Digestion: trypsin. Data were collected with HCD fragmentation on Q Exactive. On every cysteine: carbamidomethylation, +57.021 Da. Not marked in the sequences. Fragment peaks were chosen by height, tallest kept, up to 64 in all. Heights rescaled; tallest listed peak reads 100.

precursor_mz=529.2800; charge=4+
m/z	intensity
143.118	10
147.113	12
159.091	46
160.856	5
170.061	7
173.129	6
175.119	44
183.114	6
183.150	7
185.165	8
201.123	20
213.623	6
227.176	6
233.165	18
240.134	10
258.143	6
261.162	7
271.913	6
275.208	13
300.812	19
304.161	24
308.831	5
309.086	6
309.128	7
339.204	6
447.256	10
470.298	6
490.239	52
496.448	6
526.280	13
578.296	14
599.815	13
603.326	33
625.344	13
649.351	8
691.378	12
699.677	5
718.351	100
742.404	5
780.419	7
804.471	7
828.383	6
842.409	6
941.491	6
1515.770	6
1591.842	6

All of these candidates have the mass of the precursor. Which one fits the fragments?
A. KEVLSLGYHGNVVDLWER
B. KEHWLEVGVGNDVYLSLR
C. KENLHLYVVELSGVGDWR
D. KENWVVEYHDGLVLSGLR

Option A: KEVLSLGYHGNVVDLWER. Totals of matched b and y ions: 9 for A, 2 for B, 2 for C and 2 for D.

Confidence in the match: near certain, 99%
Fragment assignments: {"718.351": "y5", "490.239": "y3", "159.091": "imm. W", "175.119": "y1", "603.326": "y4", "304.161": "y2", "201.123": "int LS", "599.815": "b11^2", "240.134": "b2-H2O", "649.351": "b12^2", "309.128": "int HGN", "470.298": "b4", "339.204": "b3-H2O", "258.143": "b2", "173.129": "int LS-CO", "183.114": "int LS-H2O"}